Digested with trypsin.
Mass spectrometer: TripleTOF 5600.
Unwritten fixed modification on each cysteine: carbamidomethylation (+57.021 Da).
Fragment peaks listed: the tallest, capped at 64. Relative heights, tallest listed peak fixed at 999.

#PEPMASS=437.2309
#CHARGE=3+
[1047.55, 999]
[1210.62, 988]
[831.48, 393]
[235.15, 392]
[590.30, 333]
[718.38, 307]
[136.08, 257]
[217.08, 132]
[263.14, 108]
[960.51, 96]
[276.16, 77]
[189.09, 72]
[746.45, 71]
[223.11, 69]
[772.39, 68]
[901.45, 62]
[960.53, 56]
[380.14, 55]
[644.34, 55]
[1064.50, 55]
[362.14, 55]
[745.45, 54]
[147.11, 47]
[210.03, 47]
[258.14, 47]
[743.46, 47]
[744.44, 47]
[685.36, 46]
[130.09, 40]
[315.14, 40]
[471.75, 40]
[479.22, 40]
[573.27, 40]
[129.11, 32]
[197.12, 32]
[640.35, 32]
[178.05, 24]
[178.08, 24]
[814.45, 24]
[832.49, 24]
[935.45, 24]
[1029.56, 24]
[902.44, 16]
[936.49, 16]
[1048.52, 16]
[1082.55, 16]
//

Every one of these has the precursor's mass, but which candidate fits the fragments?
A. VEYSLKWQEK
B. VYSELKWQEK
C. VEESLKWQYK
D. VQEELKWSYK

Answer B: VYSELKWQEK. Matched b and y ion counts: 7 for A, 10 for B, 2 for C and 3 for D.

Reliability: 0.99
Fragment assignments: [(130.09, "y1-NH3"), (136.08, "Y immonium"), (147.11, "y1"), (189.09, "internal SE-CO"), (217.08, "internal SE"), (235.15, "a2"), (258.14, "y2-H2O"), (263.14, "b2"), (276.16, "y2"), (471.75, "y7-H2O^2"), (479.22, "b4"), (573.27, "y4-NH3"), (590.30, "y4"), (718.38, "y5"), (814.45, "y6-NH3"), (831.48, "y6"), (960.51, "y7"), (1047.55, "y8"), (1210.62, "y9")]